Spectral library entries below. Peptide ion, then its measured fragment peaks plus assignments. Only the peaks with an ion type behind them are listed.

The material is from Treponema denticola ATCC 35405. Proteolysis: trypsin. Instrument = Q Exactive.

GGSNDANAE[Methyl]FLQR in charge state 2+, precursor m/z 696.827
120.081, 18 = Imm-F
158.093, 12 = y1-NH3
175.119, 68 = y1
184.071, 20 = b3-H2O
202.082, 29 = b3
215.102, 8 = internal-AE[Methyl]
230.077, 17 = internal-ND
242.150, 7 = internal-LQ
286.151, 28 = y2-NH3
298.114, 8 = b4-H2O
299.099, 23 = b4-NH3
301.114, 9 = internal-NDA
303.178, 38 = y2
317.111, 13 = internal-SND
329.144, 10 = internal-NAE[Methyl]
399.235, 14 = y3-NH3
413.143, 13 = b5-H2O
414.125, 19 = b5-NH3
416.261, 32 = y3
431.151, 11 = b5
476.215, 6 = internal-NAE[Methyl]F
485.162, 6 = b6-NH3
546.303, 6 = y4-NH3
563.330, 59 = y4
706.388, 64 = y5
777.426, 82 = y6
874.443, 16 = y7-NH3
891.468, 100 = y7
945.481, 8 = y8-NH3
962.505, 61 = y8
1077.531, 30 = y9
Confidence in the match: 90%

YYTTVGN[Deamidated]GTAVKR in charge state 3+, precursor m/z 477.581
129.102, 27 = internal-VG-CO
136.076, 100 = Imm-Y
141.066, 2 = internal-GT-H2O
143.118, 5 = internal-AV-CO
157.097, 5 = internal-VG
159.077, 3 = internal-GT
171.112, 2 = internal-AV
173.129, 14 = internal-TV-CO
175.107, 4 = internal-TT-CO
175.119, 19 = y1
185.092, 10 = internal-TT-H2O
201.123, 3 = internal-TV
203.103, 6 = internal-TT
286.187, 3 = y2-NH3
299.139, 25 = a2
303.213, 5 = y2
316.198, 3 = y6²⁺
327.133, 4 = b2
402.225, 3 = y8²⁺
402.284, 5 = y3
451.757, 2 = y9²⁺
473.320, 7 = y4
574.368, 3 = y5
631.388, 18 = y6
746.415, 5 = y7
785.427, 4 = y8-H2O
803.437, 28 = y8
902.505, 9 = y9
1003.554, 2 = y10
Confidence in the match: 99%